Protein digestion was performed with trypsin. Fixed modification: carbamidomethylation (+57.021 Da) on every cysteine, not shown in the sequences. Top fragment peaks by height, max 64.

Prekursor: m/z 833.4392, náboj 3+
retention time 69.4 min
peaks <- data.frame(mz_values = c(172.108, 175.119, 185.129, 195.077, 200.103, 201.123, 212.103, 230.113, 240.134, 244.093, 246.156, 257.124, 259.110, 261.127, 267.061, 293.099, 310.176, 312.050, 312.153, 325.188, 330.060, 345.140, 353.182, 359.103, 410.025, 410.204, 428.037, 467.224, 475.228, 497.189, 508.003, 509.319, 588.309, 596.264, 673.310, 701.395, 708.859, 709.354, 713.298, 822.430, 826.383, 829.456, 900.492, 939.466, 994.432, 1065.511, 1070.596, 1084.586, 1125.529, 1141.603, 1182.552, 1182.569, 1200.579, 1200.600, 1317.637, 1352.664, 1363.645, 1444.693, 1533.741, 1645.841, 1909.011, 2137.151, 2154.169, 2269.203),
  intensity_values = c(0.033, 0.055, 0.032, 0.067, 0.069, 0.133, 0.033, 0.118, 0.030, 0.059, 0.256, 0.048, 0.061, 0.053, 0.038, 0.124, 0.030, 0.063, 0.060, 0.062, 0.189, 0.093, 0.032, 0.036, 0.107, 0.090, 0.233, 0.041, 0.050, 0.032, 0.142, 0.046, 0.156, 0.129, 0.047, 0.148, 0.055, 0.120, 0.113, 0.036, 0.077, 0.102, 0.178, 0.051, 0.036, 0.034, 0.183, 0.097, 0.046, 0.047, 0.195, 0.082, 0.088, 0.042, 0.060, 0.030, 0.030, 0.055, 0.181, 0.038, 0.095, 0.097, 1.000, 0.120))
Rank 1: TQDPAALRPYLSDGLAQLLNDAR - firm
Modified residues: none; Monoisotopic mass: 2497.2925 Da; Mass error: +1.3 ppm; Residues whose order the peaks leave open: T1-Q2, P4-R8, P9-D13, G14-L15, N20-D21
Identified fragments: 175.119 = y1+ +R, 246.156 = y2+ +A, 475.228 = y4+ +ND, 588.309 = y5+ +L, 701.395 = y6+ +L, 829.456 = y7+ +Q, 900.492 = y8+ +A, 1070.596 = y10+ +GL, 1645.841 = y15+, 2154.169 = y20+, 2269.203 = y21+ +D, 230.113 = b2+ +TQ, 345.140 = b3+ +D, 2137.151 = y20-NH3+, 212.103 = b2-H2O+, 172.108 = internal AQ-CO, 185.129 = internal AL, 200.103 = internal AQ, 201.123 = internal LS, 240.134 = internal PAA, 244.093 = internal QD, 509.319 = internal PAALR